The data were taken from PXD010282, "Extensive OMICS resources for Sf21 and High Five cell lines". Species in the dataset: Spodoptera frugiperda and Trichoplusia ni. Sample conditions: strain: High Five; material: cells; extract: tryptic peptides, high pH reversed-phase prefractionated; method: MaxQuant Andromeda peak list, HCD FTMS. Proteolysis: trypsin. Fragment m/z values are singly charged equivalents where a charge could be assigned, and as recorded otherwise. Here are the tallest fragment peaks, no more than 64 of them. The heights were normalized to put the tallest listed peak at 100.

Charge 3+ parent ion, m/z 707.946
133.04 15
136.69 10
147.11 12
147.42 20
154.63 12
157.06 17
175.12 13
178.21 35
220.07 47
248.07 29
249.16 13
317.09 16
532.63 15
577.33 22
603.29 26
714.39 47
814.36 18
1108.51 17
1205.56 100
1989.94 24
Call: C(cam)SSC(cam)FDC(cam)PSC(cam)FHTLSTR
How sure: 0.90
Also possible: none close
Modified residues: carbamidomethylation on C1, carbamidomethylation on C4, carbamidomethylation on C7 and carbamidomethylation on C10; Share of listed intensity explained: 69%; Cleavages seen: 7 of 16; Measured neutral mass: 2120.816 Da; Order not shown by the fragments: C1-S2, S3-C4, F5-C7, S9-F11, T13-T16
Matched peaks: y10 1205.56, a2 220.07, y6 714.39, b2 248.07, y10(2+) 603.29, y5 577.33, y13(2+) 814.36, y9 1108.51, b3-H2O 317.09, a1 133.04, y1 175.12